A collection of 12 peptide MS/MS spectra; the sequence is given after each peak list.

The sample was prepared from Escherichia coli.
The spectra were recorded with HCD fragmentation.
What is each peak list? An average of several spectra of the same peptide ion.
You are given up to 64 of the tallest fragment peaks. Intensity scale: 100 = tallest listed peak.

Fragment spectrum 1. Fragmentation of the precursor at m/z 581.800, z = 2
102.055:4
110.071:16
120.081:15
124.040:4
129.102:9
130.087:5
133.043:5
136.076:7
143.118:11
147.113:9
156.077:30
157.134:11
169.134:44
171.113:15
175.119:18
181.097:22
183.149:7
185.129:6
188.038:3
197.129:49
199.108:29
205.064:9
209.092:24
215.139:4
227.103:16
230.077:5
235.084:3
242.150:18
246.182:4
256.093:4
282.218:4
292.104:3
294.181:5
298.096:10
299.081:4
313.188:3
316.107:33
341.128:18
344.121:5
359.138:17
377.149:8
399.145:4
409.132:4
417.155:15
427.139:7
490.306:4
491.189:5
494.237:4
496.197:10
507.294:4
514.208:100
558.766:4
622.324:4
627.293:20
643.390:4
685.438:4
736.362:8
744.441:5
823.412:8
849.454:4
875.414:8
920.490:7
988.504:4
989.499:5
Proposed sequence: EPIPVIPTC[Carbamidomethyl]H
Conf.: near certain, 99%
Modifications: carbamidomethylation on C9
Ion assignments: a1 (102.055); imm. H (110.071); imm. C(cam) (133.043); y1 (156.077); int. PV-CO (169.134); int. PV (197.129); a2 (199.108); b2-H2O (209.092); b2 (227.103); y2-H2O (298.096); y2 (316.107); int. PTC[Carbamidomethyl]-H2O (341.128); int. PTC[Carbamidomethyl] (359.138); y3-H2O (399.145); y3 (417.155); y4-H2O (496.197); y4 (514.208); y5 (627.293); y7 (823.412)

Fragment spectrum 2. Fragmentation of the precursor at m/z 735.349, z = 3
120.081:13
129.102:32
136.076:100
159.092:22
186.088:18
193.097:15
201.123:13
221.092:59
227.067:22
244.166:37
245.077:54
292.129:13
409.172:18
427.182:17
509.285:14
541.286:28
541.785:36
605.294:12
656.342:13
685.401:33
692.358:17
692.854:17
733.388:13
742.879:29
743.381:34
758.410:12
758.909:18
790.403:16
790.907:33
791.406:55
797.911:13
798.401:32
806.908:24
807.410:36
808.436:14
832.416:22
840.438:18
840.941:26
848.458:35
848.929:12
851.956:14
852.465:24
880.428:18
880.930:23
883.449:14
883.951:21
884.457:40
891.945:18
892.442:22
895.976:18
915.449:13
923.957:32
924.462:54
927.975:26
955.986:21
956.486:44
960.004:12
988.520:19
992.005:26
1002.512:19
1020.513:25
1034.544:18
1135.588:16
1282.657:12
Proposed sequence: EDLSM[Oxidation]QTTFTWYGKQQPK
Conf.: near certain, 99%
Modifications: oxidation on M5
Ion assignments: imm. F (120.081); y1-H2O (129.102); imm. Y (136.076); imm. W (159.092); b2-H2O (227.067); y2 (244.166); b2 (245.077); b4-H2O (427.182); y6 (685.401); y11^2+ (692.358); y11^2+ isotope (692.854); y12^2+ (742.879); y12^2+ isotope (743.381); y13-H2O^2+ (797.911); y13-NH3^2+ (798.401); y13^2+ (806.908); y13^2+ isotope (807.410); y7 (848.458); y14^2+ (880.428); y14^2+ isotope (880.930); y8 (1034.544); y9 (1135.588); y10 (1282.657)

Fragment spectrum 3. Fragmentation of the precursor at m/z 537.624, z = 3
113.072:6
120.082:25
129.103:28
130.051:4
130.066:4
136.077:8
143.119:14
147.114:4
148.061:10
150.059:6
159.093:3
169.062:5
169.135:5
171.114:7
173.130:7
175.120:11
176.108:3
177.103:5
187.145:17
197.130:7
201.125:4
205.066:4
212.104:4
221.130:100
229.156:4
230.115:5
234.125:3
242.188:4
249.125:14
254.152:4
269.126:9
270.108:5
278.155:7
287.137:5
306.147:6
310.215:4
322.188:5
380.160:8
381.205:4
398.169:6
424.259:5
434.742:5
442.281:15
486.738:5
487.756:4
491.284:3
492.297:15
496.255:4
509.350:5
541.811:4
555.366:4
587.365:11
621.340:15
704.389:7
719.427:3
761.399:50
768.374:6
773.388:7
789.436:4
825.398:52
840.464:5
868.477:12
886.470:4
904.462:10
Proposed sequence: EGTQLTISGHPVLKM
Conf.: very likely, 90%
Modifications: none
Ion assignments: y1 (150.059); b2-H2O (169.062); b3-H2O (270.108); y2 (278.155); b4-H2O (398.169); y8^2+ (434.742); y9^2+ (491.284); y10^2+ (541.811); y5 (587.365); y13-NH3^2+ (704.389); y8 (868.477)

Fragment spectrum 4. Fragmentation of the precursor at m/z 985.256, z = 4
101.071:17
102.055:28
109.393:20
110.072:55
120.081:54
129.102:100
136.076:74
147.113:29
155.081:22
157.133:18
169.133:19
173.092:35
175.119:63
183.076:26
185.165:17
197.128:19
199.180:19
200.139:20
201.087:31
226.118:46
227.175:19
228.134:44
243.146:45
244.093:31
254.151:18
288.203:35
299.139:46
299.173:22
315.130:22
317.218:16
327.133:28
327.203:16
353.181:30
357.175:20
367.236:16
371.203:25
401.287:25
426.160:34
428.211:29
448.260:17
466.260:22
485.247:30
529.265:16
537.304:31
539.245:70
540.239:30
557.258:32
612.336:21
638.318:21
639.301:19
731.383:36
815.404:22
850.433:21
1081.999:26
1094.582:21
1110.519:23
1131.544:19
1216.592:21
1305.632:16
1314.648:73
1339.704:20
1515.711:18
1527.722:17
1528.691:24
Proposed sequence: EAEDLVLIALN[Deamidated]KPVGIVSTTEDGERDNIVDFVNHSK
Conf.: very likely, 90%
Modifications: deamidation on N11
Ion assignments: a1 (102.055); imm. H (110.072); imm. F (120.081); y1-H2O (129.102); y1 (147.113); a2 (173.092); b2-H2O (183.076); b2 (201.087); int. PVG (254.151); int. NIV (327.203); int. PVGI (367.236); y3 (371.203); y4 (485.247); b6-H2O (639.301); y6 (731.383); y14^2+ (815.404); y19^2+ (1081.999); y20^2+ (1131.544); y22^2+ (1216.592); y24-H2O^2+ (1305.632); y24^2+ (1314.648)

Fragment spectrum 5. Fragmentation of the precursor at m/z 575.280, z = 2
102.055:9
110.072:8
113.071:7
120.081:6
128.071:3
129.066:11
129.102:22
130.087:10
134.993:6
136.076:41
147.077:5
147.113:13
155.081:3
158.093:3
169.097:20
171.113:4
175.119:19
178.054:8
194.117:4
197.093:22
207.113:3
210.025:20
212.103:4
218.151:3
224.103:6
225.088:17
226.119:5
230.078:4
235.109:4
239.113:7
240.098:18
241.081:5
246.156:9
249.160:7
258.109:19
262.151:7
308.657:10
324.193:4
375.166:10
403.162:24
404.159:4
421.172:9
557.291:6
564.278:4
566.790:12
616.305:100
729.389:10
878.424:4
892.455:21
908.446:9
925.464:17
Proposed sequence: EQYIPQESR
Conf.: near certain, 99%
Modifications: none
Ion assignments: a1 (102.055); imm. Y (136.076); y1-NH3 (158.093); y1 (175.119); int. PQ (226.119); b2-H2O (240.098); b2-NH3 (241.081); b2 (258.109); y2 (262.151); y5^2+ (308.657); b3-H2O (403.162); b3-H2O isotope (404.159); b3 (421.172); y5 (616.305); y6 (729.389); y7 (892.455)

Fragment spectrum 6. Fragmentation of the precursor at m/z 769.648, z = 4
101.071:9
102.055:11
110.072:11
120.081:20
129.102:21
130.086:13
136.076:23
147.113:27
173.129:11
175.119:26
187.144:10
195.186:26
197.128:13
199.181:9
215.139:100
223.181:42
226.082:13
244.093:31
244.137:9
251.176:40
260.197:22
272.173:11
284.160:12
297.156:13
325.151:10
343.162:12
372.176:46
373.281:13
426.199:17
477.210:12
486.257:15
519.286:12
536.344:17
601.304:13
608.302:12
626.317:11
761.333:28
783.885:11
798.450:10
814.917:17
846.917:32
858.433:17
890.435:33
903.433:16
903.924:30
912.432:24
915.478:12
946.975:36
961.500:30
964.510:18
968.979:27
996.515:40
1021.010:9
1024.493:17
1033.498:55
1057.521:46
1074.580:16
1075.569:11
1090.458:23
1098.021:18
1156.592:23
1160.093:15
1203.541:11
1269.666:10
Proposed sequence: ENVTSIIGNGVVLSPAALM[Oxidation]KEM[Oxidation]KELEDR
Conf.: very likely, 90%
Modifications: oxidation on M19 and oxidation on M22
Ion assignments: a1 (102.055); y1 (175.119); b2-H2O (226.082); b2 (244.093); b3-H2O (325.151); b3 (343.162); int. ELE (372.176); b4-H2O (426.199); b6-H2O (626.317); y14-CH4SO^2+ (814.917); y14^2+ (846.917); y15-CH4SO^2+ (858.433); y15^2+ (890.435); y16^2+ (946.975); y17-CH4SO^2+ (964.510); y17^2+ (996.515); y21^2+ (1160.093)

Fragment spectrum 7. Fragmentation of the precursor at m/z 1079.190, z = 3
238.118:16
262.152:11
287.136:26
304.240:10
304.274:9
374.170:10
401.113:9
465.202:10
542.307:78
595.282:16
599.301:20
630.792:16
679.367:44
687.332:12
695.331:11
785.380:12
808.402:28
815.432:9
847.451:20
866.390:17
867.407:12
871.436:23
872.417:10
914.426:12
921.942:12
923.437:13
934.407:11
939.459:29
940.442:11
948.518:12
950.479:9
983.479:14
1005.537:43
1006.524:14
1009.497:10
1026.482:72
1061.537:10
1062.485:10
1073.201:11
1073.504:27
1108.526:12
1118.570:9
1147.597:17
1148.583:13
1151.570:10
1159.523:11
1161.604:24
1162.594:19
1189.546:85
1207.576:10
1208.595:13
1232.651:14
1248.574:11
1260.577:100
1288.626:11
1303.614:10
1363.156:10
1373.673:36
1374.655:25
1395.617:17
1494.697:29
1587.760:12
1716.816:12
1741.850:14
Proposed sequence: EGTPFEC[Carbamidomethyl]LKDAFVGPTLIAYSMEHPGAAAR
Conf.: very likely, 90%
Modifications: carbamidomethylation on C7
Ion assignments: int. PFE (374.170); y6 (542.307); y11^2+ (595.282); y12^2+ (630.792); y7 (679.367); y13^2+ (687.332); y15-H2O^2+ (785.380); y8 (808.402); b16-H2O^2+ (866.390); y17^2+ (871.436); b17-NH3^2+ (923.437); b8 (934.407); y9 (939.459); y27^3+ (983.479); y10 (1026.482); b9 (1062.485); precursor-H2O^3+ (1073.201); precursor-NH3^3+ (1073.504); y22^2+ (1151.570); b10-H2O (1159.523); y11 (1189.546); b11 (1248.574); y12 (1260.577); y13 (1373.673); y13 isotope (1374.655); b12 (1395.617); b13 (1494.697); y15 (1587.760); y17 (1741.850)

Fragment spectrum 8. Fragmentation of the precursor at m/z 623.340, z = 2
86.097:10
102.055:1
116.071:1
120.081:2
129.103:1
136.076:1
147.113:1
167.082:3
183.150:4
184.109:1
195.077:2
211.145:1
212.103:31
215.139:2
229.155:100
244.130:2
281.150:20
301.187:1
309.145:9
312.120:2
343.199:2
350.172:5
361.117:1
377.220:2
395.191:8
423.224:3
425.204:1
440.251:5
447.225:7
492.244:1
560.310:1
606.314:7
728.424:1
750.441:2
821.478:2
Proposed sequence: E[Glu->pyro-Glu]AELATLEFLK
Conf.: very likely, 90%
Modifications: cyclisation to pyroglutamate on E1
Ion assignments: imm. L/I (86.097); imm. E (102.055); imm. F (120.081); y1-H2O (129.103); y1 (147.113); b3 (312.120); b4 (425.204); y6 (750.441); y7 (821.478)

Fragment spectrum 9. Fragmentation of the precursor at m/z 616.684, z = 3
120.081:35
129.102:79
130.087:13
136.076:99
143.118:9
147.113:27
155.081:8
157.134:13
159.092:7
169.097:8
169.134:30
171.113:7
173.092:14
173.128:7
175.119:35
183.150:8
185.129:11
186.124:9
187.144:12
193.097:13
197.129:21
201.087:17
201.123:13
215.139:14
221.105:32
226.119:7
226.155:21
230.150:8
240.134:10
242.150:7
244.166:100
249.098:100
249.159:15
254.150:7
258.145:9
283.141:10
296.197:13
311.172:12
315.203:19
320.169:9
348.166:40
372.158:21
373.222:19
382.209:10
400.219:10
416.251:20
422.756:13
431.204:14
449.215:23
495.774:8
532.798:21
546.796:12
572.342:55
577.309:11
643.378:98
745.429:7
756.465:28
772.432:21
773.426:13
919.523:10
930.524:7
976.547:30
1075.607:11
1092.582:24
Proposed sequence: E[Glu->pyro-Glu]HVTKPVVGYIAGVTAPK
Conf.: near certain, 99%
Modifications: cyclisation to pyroglutamate on E1
Ion assignments: y1-H2O (129.102); y1-NH3 (130.087); imm. Y (136.076); y1 (147.113); int. TA-H2O (155.081); int. IA-CO (157.134); int. AP (169.097); int. PV-CO (169.134); int. TA (173.092); int. VT-CO (173.128); int. IA (185.129); int. PV (197.129); int. VT (201.123); a2 (221.105); y2-H2O (226.155); int. TK (230.150); int. GVT-H2O (240.134); int. IAG (242.150); y2 (244.166); b2 (249.098); y5-H2O^2+ (249.159); int. GVT (258.145); int. PVV (296.197); y3 (315.203); a3 (320.169); b3 (348.166); y4 (416.251); b4-H2O (431.204); b4 (449.215); b10^2+ (546.796); y6 (572.342); b5 (577.309); y7 (643.378); a7 (745.429); y8 (756.465); b7 (773.426); y9 (919.523); y10 (976.547); y11 (1075.607); b10 (1092.582)

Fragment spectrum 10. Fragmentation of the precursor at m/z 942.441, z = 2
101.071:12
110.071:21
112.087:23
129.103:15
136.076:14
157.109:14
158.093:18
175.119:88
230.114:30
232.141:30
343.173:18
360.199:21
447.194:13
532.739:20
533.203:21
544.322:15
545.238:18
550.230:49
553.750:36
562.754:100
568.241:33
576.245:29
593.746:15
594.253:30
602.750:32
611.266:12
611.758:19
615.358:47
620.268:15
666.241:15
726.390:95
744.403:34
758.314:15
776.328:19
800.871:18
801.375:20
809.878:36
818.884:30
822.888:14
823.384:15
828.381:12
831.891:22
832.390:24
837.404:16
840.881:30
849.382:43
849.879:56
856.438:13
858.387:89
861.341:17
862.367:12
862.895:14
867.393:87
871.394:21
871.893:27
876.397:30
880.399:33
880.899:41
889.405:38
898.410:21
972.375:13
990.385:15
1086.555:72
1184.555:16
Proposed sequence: DTTTIIDGVGEEAAIQGR and a potassium ion in place of a proton (+37.956 Da), position not fixed by the fragments
Conf.: very likely, 90%
Ion assignments: imm. Q (101.071); imm. R-NH3 (112.087); y1-H2O (157.109); y1-NH3 (158.093); y1 (175.119); y2 (232.141); y3-NH3 (343.173); y3 (360.199); y5 (544.322); y12-H2O^2+ (611.266); y12-NH3^2+ (611.758); y6 (615.358); y12^2+ (620.268); y7-H2O (726.390); y7 (744.403); y11 (1086.555)

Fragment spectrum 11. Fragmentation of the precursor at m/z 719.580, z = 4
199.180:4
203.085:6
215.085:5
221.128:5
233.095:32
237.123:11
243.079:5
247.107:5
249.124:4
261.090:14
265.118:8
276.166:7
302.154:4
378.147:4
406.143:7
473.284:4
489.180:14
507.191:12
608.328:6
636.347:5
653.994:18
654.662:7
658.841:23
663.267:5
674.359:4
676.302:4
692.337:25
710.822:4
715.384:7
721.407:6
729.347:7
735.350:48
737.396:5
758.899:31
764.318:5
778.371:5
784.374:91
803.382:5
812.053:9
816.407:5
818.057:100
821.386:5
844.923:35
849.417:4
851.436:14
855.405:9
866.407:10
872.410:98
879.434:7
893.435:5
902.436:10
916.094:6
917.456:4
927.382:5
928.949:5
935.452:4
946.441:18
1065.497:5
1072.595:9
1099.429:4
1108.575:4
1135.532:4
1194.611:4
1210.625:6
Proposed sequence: EMYTFEDRN[Deamidated]GDSLTLRPEGTAGC[Carbamidomethyl]VR
Conf.: near certain, 99%
Modifications: deamidation on N9 and carbamidomethylation on C23
Ion assignments: int. TF-CO (221.128); a2 (233.095); int. YT-CO (237.123); b2-H2O (243.079); int. YT-H2O (247.107); int. TF (249.124); b2 (261.090); int. YT (265.118); b3-H2O (406.143); b4-H2O (507.191); y18^3+ (653.994); y12^2+ (658.841); y19^3+ (692.337); y13^2+ (715.384); y20^3+ (735.350); y14^2+ (758.899); y21^3+ (784.374); y15^2+ (816.407); y22^3+ (818.057); y16^2+ (844.923); y23^3+ (872.410); y17-H2O^2+ (893.435); y17^2+ (902.436); y24^3+ (916.094); y9 (946.441)

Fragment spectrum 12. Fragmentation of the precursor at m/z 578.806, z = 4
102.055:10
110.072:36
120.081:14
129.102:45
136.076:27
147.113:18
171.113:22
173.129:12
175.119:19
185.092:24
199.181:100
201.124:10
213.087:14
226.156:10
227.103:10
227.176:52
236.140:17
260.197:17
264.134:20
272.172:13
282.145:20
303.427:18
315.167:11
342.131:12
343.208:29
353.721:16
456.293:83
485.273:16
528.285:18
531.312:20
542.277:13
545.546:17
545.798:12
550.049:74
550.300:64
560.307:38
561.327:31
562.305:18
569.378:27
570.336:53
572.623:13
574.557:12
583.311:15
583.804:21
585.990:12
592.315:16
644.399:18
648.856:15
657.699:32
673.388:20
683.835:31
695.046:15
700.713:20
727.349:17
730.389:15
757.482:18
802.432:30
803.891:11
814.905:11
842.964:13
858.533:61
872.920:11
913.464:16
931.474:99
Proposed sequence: DPESKAPKYIQFSDHIIAPR
Conf.: near certain, 99%
Modifications: none
Ion assignments: imm. E (102.055); imm. H (110.072); imm. F (120.081); imm. Y (136.076); y1 (175.119); a2 (185.092); b2 (213.087); y2 (272.172); b3 (342.131); y3 (343.208); y6^2+ (353.721); y4 (456.293); y9^2+ (528.285); y19^4+ (550.049); y19^4+ isotope (550.300); y14^3+ (562.305); y5 (569.378); y10-H2O^2+ (583.311); y10-NH3^2+ (583.804); y15^3+ (585.990); y10^2+ (592.315); y11^2+ (648.856); y17^3+ (657.699); y18^3+ (700.713); y12^2+ (730.389); b14^2+ (803.891); y14^2+ (842.964)